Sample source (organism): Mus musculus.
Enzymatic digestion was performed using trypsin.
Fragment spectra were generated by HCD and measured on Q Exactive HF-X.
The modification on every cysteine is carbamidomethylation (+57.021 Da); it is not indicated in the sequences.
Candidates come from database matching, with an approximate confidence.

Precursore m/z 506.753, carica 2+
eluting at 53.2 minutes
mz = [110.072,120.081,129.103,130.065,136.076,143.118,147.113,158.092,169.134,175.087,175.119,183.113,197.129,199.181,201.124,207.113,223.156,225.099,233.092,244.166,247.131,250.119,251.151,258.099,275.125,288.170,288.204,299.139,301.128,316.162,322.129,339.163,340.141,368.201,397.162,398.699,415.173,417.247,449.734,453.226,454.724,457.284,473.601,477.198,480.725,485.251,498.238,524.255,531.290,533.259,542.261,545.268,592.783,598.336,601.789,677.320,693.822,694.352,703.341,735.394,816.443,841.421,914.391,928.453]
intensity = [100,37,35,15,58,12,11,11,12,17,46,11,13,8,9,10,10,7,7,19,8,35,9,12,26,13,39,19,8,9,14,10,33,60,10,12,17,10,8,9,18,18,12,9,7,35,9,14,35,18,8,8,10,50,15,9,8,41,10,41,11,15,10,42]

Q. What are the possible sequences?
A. NYHIFYR
Conf.: 0.99

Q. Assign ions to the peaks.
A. 110.072 -> imm H, 120.081 -> imm F, 136.076 -> imm Y, 158.092 -> y1-NH3+, 175.119 -> y1+, 223.156 -> int(HI-CO), 250.119 -> a2+, 251.151 -> int(HI), 301.128 -> int(YH), 368.201 -> y5++, 397.162 -> b3-H2O+, 415.173 -> b3+, 449.734 -> y6++, 485.251 -> y3+, 498.238 -> prec-NH3++, 598.336 -> y4+, 735.394 -> y5+

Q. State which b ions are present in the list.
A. b3.

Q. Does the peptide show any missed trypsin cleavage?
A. No missed sites.

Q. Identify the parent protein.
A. Unconventional myosin-VI (Myo6, Q64331), residues 244 to 250.